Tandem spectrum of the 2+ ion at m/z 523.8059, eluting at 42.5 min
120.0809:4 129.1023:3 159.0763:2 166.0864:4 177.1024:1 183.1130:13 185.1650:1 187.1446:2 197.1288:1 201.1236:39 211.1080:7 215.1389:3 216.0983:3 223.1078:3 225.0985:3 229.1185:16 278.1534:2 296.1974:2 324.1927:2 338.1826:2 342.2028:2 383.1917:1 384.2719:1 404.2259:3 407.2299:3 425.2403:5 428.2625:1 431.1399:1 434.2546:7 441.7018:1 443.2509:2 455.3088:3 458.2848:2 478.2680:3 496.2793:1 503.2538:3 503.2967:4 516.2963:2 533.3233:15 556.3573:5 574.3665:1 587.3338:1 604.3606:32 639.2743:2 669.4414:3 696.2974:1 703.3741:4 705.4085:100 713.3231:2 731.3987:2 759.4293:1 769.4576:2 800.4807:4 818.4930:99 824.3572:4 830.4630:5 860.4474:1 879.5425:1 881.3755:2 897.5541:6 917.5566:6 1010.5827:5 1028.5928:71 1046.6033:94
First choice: EVITAVRKM
Confidence in the match: 99%
Competing matches: none
Chemical formula: C45H83N13O13S; Matched intensity: 73%; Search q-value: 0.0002; From protein: Collagen alpha-3(VI) chain (COL6A3, P12111); Residues: 507-515; Protein's organism: Homo sapiens; Precursor neutral mass: 1045.597 Da; Stretches of unproven order: none
Peak annotations: 187.1446 (int(IT-28)), 197.1288 (int(IT-18)), 201.1236 (a(2)), 211.1080 (b(2)-18), 215.1389 (int(IT)), 229.1185 (b(2)), 278.1534 (y(2)), 324.1927 (b(3)-18), 342.2028 (b(3)), 384.2719 (int(VRK)), 425.2403 (b(4)-18), 428.2625 (int(TAVR)), 434.2546 (y(3)), 443.2509 (b(4)), 455.3088 (int(AVRK)), 496.2793 (b(5)-18), 516.2963 (y(4)-17), 533.3233 (y(4)), 587.3338 (y(5)-17), 604.3606 (y(5)), 705.4085 (y(6)), 769.4576 (b(7)), 800.4807 (y(7)-18), 818.4930 (y(7)), 879.5425 (b(8)-18), 897.5541 (b(8)), 917.5566 (y(8)), 1046.6033 (precursor)

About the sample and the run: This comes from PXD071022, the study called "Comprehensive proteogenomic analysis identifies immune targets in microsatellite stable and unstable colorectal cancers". Taxon: Homo sapiens. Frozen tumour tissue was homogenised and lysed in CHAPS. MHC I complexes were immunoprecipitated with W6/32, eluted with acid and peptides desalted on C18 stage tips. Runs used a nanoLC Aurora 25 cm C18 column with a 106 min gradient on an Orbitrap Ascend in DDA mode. These peptides were analyzed without prior protease digestion. Spectrometer: Orbitrap Ascend.